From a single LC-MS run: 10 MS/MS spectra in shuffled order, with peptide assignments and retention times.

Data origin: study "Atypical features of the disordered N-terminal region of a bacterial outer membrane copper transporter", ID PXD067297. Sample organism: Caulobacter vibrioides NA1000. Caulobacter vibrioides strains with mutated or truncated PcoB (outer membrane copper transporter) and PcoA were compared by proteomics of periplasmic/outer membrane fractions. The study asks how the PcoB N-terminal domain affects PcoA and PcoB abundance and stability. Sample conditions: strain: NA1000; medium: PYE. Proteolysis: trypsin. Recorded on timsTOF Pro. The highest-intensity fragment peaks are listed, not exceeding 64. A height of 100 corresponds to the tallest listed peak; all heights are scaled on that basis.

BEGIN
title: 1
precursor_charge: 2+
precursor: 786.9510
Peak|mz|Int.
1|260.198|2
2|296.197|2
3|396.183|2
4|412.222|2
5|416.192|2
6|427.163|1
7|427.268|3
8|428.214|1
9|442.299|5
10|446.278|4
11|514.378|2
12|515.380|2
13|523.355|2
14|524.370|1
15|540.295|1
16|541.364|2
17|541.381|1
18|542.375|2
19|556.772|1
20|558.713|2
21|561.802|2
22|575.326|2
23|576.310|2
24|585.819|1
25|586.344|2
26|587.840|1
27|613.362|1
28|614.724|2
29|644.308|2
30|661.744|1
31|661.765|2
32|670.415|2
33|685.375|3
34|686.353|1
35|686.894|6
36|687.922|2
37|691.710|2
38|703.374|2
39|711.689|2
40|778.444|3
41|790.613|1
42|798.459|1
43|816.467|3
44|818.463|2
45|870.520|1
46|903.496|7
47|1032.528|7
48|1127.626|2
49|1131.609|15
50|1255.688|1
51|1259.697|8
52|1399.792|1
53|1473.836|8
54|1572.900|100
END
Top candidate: VTLKVESIQEWLK
Estimated probability: 99%
Marked peaks:
ion	m/z
y2 +LK	260.20
y3 +W	446.28
y4 +E	575.33
y5 +Q	703.37
y6 +I	816.47
y7 +S	903.50
y8 +E	1032.53
y9 +V	1131.61
y10 +K	1259.70
y11^2 +L	686.89
y12 +T	1473.84
b4	442.30
b5 +V	541.36
b6 +E	670.42
b8 +SI	870.52
b10 +QE	1127.63
y5-18	685.38
y5-17	686.35
y6-18	798.46
b3-18	296.20
b5-18	523.36
p-17^2	778.44
p	1572.90
RT: 45.3 min

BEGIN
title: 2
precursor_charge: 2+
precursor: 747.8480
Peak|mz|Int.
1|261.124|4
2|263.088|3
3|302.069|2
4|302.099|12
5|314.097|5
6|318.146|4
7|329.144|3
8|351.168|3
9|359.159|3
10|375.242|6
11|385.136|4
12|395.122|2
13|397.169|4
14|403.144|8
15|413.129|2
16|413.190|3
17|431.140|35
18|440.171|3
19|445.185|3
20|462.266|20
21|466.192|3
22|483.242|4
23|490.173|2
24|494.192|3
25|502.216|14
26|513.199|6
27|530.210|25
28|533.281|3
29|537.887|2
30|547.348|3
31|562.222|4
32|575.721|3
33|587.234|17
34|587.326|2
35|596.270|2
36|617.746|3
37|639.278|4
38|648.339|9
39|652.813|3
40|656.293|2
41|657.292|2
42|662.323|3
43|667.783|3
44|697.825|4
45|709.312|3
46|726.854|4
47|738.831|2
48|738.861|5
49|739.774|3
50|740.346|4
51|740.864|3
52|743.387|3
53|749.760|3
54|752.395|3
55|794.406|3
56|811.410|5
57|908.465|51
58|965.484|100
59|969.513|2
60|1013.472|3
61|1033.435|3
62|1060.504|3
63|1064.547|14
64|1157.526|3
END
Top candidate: GDEEVGPYWSVTR
Estimated probability: 99%
Marked peaks:
ion	m/z
y3 +VTR	375.24
y4 +S	462.27
y5 +W	648.34
y6 +Y	811.41
y7 +P	908.47
y8 +G	965.48
y8^2	483.24
y9 +V	1064.55
b3 +GDE	302.10
b4 +E	431.14
b5 +V	530.21
b6 +G	587.23
b9 +PYW	1033.44
y11-18^2	652.81
b4-18	413.13
a4	403.14
a5	502.22
p-18^2	738.83
PY internal	261.12
GPY internal	318.15
RT: 34.3 min

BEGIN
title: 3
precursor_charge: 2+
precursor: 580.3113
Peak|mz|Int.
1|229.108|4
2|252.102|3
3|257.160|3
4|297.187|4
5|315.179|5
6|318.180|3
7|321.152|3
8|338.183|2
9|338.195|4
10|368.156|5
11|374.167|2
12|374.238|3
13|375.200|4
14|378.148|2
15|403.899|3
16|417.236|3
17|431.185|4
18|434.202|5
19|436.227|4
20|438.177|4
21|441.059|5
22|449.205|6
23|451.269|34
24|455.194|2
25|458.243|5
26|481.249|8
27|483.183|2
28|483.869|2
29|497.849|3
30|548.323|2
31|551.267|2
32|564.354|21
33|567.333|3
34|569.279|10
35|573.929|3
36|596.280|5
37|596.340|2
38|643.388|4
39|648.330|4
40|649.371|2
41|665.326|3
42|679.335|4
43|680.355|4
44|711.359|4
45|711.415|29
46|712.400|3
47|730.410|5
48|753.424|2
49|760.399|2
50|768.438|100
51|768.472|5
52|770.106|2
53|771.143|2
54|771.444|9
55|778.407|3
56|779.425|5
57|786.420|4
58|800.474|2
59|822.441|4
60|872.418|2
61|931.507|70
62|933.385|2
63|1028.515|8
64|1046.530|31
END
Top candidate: LDYGFLLYR
Estimated probability: 99%
Marked peaks:
ion	m/z
y2 +YR	338.18
y3 +L	451.27
y4 +L	564.35
y5 +F	711.42
y6 +G	768.44
y7 +Y	931.51
y8 +D	1046.53
b4	449.21
b5 +F	596.28
b7 +LL	822.44
y2-17	321.15
y8-18	1028.52
b3-18	374.17
b4-18	431.19
GFL internal	318.18
YGFL internal	481.25
RT: 47.7 min

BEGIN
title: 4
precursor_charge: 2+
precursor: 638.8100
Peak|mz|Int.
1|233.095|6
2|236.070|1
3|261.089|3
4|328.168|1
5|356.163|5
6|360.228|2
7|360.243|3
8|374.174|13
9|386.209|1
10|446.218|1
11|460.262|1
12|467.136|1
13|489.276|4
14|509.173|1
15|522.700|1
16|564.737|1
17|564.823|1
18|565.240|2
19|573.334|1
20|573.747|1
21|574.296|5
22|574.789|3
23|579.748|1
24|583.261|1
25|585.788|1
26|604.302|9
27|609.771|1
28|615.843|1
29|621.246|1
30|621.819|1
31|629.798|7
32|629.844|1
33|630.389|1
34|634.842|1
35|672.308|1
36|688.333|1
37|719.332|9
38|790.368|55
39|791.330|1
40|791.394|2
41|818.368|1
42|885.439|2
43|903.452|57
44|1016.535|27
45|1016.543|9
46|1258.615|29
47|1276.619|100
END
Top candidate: EMILADDEKGR
Estimated probability: 99%
Marked peaks:
ion	m/z
y4	489.28
y5 +D	604.30
y6 +D	719.33
y7 +A	790.37
y8 +L	903.45
y9 +I	1016.54
y10^2 +M	574.30
b2 +EM	261.09
b3 +I	374.17
y8-18	885.44
b3-18	356.16
a2	233.10
p	1276.62
RT: 19.8 min

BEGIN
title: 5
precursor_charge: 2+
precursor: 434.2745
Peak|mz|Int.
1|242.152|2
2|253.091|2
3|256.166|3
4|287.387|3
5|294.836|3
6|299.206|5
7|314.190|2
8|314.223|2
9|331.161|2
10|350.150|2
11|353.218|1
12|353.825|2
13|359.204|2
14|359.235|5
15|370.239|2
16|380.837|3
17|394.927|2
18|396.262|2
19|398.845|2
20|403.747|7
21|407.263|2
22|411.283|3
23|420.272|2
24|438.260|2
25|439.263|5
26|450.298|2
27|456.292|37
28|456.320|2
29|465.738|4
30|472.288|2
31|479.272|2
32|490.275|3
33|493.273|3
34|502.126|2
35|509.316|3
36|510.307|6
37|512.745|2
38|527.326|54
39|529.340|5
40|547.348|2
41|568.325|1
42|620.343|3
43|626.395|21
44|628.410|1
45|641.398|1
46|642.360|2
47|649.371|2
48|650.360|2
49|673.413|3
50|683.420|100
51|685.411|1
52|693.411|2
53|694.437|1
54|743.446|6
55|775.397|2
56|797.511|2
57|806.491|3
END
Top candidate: ALGVAPLAR
Estimated probability: 99%
Marked peaks:
ion	m/z
y3 +LAR	359.24
y4 +P	456.29
y5 +A	527.33
y6 +V	626.40
y7 +G	683.42
b3 +ALG	242.15
b6 +VAP	509.32
y4-17	439.26
y5-17	510.31
APLA internal	353.22
RT: 29.0 min

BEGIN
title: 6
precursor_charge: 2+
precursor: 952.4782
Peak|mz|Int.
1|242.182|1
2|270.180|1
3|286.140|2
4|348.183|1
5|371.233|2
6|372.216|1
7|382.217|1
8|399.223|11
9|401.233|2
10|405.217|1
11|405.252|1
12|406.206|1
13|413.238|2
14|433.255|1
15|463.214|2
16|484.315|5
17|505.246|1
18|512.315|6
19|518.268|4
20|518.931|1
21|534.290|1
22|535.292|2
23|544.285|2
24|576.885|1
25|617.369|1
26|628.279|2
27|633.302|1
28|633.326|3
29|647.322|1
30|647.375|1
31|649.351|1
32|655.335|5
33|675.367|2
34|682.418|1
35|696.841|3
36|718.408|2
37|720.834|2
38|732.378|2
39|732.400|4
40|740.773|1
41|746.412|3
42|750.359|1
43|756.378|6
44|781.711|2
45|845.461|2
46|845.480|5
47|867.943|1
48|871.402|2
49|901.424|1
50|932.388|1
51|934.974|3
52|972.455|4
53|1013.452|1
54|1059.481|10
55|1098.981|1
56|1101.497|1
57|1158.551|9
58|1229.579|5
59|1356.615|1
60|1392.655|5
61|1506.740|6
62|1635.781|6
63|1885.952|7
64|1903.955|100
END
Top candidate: LGVEIYAVSTDTHFSHK
Estimated probability: 99%
Marked peaks:
ion	m/z
y4	518.27
y5 +H	655.34
y6 +T	756.38
y7 +D	871.40
y8 +T	972.46
y9 +S	1059.48
y10 +V	1158.55
y11 +A	1229.58
y12 +Y	1392.66
y12^2	696.84
b3 +LGV	270.18
b4 +E	399.22
b5 +I	512.32
b6 +Y	675.37
b7 +A	746.41
b8 +V	845.48
a3	242.18
a5	484.32
a6	647.38
a7	718.41
p	1903.96
GVE internal	286.14
RT: 34.0 min

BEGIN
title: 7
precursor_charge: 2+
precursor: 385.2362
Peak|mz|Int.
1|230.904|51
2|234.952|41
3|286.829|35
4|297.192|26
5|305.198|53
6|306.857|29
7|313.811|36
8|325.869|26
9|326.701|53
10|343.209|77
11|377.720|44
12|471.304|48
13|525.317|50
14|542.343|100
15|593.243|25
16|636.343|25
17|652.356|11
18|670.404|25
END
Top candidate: VQAKPAR
Estimated probability: 99%
Marked peaks:
ion	m/z
y3 +PAR	343.21
y4 +K	471.30
y5 +A	542.34
y6 +Q	670.40
y5-17	525.32
AKP internal	297.19
RT: 7.6 min

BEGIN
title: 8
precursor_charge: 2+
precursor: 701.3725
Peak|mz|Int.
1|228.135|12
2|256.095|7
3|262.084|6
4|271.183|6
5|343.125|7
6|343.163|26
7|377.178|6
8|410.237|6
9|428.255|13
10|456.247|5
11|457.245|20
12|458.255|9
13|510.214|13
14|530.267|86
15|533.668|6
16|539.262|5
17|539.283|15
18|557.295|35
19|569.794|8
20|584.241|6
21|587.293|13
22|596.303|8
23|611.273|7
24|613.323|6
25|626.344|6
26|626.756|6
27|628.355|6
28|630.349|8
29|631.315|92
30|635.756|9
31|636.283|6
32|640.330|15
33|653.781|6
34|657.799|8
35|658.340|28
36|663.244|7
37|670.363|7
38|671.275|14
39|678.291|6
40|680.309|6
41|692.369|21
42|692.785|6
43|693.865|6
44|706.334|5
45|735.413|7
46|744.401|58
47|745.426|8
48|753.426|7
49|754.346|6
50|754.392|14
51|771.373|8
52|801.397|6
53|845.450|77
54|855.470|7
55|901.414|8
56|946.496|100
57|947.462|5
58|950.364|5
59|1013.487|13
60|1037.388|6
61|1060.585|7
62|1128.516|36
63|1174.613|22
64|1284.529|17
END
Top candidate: NLDITTLTPGNSR
Estimated probability: 99%
Marked peaks:
ion	m/z
y5	530.27
y6 +T	631.32
y7 +L	744.40
y8 +T	845.45
y9 +T	946.50
y11 +DI	1174.61
b2 +NL	228.14
b3 +D	343.16
b4 +I	456.25
b5 +T	557.30
b6 +T	658.34
b5-18	539.28
b6-18	640.33
b7-18	753.43
b7-17	754.39
a6	630.35
p-18^2	692.37
RT: 35.3 min

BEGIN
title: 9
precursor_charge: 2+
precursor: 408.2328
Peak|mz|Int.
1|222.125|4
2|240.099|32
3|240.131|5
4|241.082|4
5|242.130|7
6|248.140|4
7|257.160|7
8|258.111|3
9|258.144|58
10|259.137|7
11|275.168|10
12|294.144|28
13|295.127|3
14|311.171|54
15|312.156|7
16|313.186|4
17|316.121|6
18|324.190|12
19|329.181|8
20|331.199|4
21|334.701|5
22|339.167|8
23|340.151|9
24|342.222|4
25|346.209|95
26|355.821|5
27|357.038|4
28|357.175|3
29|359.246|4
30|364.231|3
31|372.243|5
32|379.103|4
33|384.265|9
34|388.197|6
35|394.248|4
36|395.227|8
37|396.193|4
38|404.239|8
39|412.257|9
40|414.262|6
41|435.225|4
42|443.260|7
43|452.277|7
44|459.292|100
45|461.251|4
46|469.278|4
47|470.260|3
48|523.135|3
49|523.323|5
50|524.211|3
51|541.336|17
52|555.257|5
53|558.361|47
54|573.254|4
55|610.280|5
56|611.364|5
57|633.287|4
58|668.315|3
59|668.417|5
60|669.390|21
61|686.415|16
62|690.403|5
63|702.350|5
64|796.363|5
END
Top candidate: EQVIAQK
Estimated probability: 99%
Marked peaks:
ion	m/z
y2 +QK	275.17
y3 +A	346.21
y4 +I	459.29
y5 +V	558.36
y6 +Q	686.42
b2 +EQ	258.11
b3 +V	357.18
b4 +I	470.26
y2-18	257.16
y2-17	258.14
y5-17	541.34
y6-17	669.39
b2-18	240.10
b2-17	241.08
b3-18	339.17
b3-17	340.15
a3	329.18
IAQ internal	313.19
QVIA internal	412.26
RT: 11.1 min

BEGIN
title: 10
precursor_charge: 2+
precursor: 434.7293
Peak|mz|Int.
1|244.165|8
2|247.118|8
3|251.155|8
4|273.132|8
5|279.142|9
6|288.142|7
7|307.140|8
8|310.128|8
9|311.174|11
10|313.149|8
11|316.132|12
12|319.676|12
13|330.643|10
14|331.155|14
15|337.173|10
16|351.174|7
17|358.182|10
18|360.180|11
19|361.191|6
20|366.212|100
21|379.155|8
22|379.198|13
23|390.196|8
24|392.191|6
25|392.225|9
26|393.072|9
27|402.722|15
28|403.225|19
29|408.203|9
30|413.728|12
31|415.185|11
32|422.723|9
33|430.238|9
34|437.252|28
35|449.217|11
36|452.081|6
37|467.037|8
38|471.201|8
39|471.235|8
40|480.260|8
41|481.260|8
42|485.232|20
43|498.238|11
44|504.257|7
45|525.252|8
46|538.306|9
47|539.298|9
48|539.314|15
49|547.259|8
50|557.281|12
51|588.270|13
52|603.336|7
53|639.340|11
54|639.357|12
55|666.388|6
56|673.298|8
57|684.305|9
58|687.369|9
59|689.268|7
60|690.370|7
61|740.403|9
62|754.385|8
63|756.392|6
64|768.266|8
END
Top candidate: QTTTAPHL
Estimated probability: 99%
Marked peaks:
ion	m/z
y3 +PHL	366.21
y4 +A	437.25
y5 +T	538.31
y6 +T	639.34
y7 +T	740.40
b3 +QTT	331.16
y6-18^2	311.17
b3-18	313.15
b4-17	415.19
b5-18	485.23
b7-18^2	360.18
RT: 19.1 min